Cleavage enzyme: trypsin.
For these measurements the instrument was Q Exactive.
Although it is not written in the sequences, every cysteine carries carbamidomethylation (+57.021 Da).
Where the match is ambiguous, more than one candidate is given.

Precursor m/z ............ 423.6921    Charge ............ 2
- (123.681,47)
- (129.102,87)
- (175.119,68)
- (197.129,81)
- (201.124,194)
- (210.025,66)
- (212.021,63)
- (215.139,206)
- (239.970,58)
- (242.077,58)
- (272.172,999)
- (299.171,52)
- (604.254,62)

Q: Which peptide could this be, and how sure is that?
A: ELGCDPR 0.98

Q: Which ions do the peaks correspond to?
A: 175.119: y1, 215.139: a2, 272.172: y2, 604.254: y5